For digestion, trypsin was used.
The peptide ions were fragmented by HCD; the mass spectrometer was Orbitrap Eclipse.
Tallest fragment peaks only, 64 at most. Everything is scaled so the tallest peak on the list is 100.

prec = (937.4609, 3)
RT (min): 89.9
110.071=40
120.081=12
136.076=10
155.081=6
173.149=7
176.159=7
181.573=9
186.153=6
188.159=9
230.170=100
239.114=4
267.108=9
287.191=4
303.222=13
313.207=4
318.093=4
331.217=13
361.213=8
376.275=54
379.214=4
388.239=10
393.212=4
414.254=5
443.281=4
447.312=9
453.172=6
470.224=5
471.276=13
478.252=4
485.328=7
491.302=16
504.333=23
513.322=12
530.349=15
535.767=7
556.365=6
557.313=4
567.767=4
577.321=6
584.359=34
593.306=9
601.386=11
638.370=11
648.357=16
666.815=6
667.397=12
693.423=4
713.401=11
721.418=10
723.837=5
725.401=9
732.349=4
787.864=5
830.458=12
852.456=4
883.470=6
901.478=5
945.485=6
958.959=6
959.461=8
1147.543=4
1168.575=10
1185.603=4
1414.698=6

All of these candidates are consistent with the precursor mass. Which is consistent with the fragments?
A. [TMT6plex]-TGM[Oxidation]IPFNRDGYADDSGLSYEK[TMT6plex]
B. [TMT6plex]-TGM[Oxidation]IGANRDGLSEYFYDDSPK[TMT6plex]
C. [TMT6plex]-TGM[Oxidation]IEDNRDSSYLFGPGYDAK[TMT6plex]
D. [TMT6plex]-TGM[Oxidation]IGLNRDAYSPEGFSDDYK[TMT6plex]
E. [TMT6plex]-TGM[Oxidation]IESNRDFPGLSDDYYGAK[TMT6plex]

E, sequence [TMT6plex]-TGM[Oxidation]IESNRDFPGLSDDYYGAK[TMT6plex]. Matches among the b and y ions: 4 for A, 4 for B, 6 for C, 4 for D and 11 for E.

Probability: 99%
Annotated peaks: 120.081: imm. F, 136.076: imm. Y, 230.170: tag ion, 303.222: a1, 318.093: SDD internal, 331.217: b1, 376.275: y1, 388.239: b2, 447.312: y2, 470.224: PGLSD internal, 471.276: b3-64, 504.333: y3, 584.359: b4-64, 648.357: b4, 667.397: y4, 713.401: b5-64, 830.458: y5, 945.485: y6, 1147.543: y8, 1185.603: b9-64, 1414.698: y11